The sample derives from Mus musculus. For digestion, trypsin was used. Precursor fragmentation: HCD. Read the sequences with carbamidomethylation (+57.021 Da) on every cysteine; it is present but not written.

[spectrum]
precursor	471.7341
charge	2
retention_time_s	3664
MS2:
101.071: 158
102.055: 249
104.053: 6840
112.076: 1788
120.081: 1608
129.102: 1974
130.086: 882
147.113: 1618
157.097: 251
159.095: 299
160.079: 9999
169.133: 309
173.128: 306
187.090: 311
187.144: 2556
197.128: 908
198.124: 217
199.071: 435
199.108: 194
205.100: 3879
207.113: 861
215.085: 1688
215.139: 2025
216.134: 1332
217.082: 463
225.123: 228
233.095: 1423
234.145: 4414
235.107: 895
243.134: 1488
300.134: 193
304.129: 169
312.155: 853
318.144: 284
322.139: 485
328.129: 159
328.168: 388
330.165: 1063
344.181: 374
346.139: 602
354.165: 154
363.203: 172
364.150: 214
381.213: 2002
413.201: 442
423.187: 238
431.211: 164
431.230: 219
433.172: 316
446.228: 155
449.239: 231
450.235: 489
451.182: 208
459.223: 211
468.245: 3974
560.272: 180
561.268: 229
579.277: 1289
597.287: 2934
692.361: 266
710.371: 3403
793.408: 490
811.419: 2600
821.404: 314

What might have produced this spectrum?
MTLESFSK - 99%

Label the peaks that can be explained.
y1 = 147.113, y2 = 234.145, y3 = 381.213, y4 = 468.245, y5 = 597.287, y6 = 710.371, y7 = 811.419, b2 = 233.095, y1-H2O = 129.102, y1-NH3 = 130.086, y2-H2O = 216.134, y3-H2O = 363.203, y4-H2O = 450.235, y5-H2O = 579.277, y6-H2O = 692.361, y7-H2O = 793.408, b2-H2O = 215.085, b3-H2O = 328.168, a2 = 205.100, int. TL-CO = 187.144, int. TL-H2O = 197.128, int. ES-H2O = 199.071, int. SF-CO = 207.113, int. TL = 215.139, int. ES = 217.082, int. LE-H2O = 225.123, int. SF = 235.107, int. LE = 243.134, int. SFS-H2O = 304.129, int. LES-H2O = 312.155, int. SFS = 322.139, int. LES = 330.165, int. TLE = 344.181, int. ESF-H2O = 346.139, int. ESF = 364.150, int. TLES = 431.211, int. ESFS = 451.182, immonium E = 102.055, immonium M = 104.053, immonium F = 120.081

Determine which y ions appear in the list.
y1, y2, y3, y4, y5, y6 and y7.